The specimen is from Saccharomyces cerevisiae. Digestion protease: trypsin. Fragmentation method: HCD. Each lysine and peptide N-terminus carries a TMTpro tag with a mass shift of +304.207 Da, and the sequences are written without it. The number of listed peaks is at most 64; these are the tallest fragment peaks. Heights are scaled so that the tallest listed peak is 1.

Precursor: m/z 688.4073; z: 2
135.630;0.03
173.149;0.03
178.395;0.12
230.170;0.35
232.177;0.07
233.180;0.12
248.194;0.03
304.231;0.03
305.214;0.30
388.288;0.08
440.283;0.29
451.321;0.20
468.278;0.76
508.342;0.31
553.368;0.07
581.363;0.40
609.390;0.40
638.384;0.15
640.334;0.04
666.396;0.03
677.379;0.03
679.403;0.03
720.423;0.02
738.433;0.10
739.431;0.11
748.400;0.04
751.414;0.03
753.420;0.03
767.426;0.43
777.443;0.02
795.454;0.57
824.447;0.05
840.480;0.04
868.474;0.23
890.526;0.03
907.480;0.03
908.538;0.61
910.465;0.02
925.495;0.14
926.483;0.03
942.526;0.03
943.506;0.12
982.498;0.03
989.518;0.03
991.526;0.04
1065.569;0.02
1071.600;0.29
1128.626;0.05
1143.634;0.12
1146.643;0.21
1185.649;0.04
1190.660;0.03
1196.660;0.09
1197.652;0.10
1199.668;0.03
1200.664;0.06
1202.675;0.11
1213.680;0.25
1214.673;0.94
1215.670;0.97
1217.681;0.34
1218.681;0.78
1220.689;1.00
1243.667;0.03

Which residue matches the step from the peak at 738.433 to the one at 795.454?
Measured gap 57.021 versus residue mass 57.021: a match to glycine (G).

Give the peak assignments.
- y(1) +K, 451.321
- y(2) +G, 508.342
- y(3) +T, 609.390
- y(4) +E, 738.433
- y(5) +G, 795.454
- y(6) +L, 908.538
- b(1) +Y, 468.278
- b(2) +L, 581.363
- b(3) +G, 638.384
- b(4) +E, 767.426
- b(5) +T, 868.474
- b(6) +G, 925.495
- y(4)-H2O, 720.423
- y(5)-H2O, 777.443
- y(6)-H2O, 890.526
- b(6)-H2O, 907.480
- a(1), 440.283
- a(2), 553.368
- a(4), 739.431
- a(5), 840.480
- p-H2O++, 679.403
- intact tag, 305.214

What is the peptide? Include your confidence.
YLGETGK
Probability correct: 99%
Runners-up: none close

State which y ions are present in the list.
y1, y2, y3, y4, y5 and y6.